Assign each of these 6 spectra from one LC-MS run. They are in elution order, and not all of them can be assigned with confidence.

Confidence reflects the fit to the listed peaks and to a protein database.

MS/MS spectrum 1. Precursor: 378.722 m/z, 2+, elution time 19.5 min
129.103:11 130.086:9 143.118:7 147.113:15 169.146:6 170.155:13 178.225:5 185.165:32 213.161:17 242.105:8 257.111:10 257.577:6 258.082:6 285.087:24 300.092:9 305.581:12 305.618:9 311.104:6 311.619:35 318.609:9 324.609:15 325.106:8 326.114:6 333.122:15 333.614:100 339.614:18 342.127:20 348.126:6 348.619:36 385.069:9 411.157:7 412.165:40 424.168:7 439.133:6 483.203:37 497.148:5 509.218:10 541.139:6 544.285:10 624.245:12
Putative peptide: unidentified

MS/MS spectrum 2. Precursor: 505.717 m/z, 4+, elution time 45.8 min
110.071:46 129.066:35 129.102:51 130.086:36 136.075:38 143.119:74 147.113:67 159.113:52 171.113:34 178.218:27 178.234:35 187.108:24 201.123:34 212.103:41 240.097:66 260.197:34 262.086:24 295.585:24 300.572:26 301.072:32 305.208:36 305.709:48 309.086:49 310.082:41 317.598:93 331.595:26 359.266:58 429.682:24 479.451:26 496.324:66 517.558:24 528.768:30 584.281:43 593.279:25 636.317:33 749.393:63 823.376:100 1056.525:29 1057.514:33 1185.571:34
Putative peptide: unknown

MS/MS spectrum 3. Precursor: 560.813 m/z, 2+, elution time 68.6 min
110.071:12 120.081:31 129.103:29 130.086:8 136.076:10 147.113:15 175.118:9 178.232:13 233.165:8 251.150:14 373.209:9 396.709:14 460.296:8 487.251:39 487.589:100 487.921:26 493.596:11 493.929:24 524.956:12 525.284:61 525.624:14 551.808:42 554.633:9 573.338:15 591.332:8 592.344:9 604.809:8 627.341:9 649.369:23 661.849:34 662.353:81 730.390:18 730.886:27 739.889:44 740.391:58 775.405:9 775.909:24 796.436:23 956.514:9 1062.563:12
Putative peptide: QPVFGANFIK
Probability: 0.85
Could also be: something unlisted (prob. 0.15)
Assignments:
551.808: precursor-H2O^2
120.081: F immonium
129.103: y1-H2O
649.369: y6
796.436: y7
147.113: y1
592.344: y5
956.514: b9-H2O
130.086: y1-NH3

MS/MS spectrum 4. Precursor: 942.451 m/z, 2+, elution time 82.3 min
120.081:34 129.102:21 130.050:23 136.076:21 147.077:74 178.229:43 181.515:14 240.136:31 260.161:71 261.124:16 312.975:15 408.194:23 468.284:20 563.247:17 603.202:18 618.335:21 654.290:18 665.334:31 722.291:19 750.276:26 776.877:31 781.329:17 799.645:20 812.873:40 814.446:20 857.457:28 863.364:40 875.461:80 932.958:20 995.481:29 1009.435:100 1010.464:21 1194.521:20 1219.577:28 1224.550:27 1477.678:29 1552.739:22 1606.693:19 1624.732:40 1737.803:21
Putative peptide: unassigned

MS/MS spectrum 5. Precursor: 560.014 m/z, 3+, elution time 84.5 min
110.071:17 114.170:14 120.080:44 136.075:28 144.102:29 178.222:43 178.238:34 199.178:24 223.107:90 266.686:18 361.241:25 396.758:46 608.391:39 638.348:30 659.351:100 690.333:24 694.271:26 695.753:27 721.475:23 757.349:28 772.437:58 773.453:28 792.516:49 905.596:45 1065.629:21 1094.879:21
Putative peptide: not identified

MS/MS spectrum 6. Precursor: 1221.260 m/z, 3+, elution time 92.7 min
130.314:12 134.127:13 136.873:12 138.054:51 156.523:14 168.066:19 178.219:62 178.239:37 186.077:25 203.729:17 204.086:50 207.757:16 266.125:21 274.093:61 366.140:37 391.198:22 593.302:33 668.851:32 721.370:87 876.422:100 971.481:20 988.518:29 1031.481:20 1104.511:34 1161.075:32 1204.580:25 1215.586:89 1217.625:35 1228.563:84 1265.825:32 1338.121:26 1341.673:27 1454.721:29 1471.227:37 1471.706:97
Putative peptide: HQDVLQPVAGPGHWNDPDMLLIGNFGLSFDESR
Probability: 0.90
Could also be: none close
Assignments:
876.422: b16^2
1215.586: precursor-NH3^3
721.370: b6
1228.563: y11
1471.227: y27^2
1217.625: b22^2
1104.511: b20^2
593.302: b5
668.851: b13^2
1161.075: b21^2
1454.721: y13
988.518: b9
1341.673: y12
391.198: y3
266.125: b2
971.481: b9-NH3

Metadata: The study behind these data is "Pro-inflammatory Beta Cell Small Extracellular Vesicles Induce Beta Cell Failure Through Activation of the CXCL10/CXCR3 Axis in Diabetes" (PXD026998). In terms of species, the sample is from Mus musculus. The study examines how small extracellular vesicles released by pancreatic beta cells exposed to pro-inflammatory cytokines affect beta-cell function and islet inflammation. Proteomics compared small EVs from cytokine-treated and untreated MIN6 mouse beta cells. Sample details: strain: MIN6; material: small extracellular vesicles from beta cells. Peptides were generated by digestion with trypsin. Fragment spectra were generated by HCD and measured on Orbitrap Fusion Lumos.